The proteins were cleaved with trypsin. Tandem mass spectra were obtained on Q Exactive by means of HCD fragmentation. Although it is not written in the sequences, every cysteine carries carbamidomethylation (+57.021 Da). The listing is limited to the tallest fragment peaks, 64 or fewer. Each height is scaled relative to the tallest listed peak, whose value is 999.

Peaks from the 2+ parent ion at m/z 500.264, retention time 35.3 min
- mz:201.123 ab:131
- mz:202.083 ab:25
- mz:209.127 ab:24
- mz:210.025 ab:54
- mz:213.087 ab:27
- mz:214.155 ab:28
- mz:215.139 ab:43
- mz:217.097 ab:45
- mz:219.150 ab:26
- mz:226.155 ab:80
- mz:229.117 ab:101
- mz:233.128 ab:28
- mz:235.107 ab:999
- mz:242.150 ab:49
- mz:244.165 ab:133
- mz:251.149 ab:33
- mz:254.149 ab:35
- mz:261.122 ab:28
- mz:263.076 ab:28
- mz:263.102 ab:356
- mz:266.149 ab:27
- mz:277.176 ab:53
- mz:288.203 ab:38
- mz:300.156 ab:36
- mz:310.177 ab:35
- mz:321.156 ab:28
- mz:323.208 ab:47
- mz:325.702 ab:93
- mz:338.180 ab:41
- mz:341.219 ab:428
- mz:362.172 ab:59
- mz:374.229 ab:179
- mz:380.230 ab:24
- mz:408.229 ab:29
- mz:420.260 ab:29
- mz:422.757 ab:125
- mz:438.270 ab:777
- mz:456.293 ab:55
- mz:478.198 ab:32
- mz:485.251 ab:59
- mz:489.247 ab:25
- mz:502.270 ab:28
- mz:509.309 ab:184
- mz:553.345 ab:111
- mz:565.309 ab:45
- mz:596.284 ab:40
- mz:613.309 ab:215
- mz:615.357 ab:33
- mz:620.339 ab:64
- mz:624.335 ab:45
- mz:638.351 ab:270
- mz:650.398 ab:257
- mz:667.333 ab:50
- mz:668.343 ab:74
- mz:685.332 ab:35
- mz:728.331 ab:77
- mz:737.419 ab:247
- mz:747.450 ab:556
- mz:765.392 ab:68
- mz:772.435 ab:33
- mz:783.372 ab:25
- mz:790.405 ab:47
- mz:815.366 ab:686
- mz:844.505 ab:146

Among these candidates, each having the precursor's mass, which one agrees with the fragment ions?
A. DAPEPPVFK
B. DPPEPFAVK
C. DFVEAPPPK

C fits best.

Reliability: secure
Ions assigned:
  235.107 a2
  438.270 y4
  341.219 y3
  263.102 b2
  638.351 y6
  737.419 y7
  509.309 y5
  244.165 y2
  201.123 int. VE-CO
  229.117 int. VE
  226.155 y2-H2O
  620.339 y6-H2O
  362.172 b3
  323.208 y3-H2O
  300.156 int. VEA
  420.260 y4-H2O
  266.149 int. APP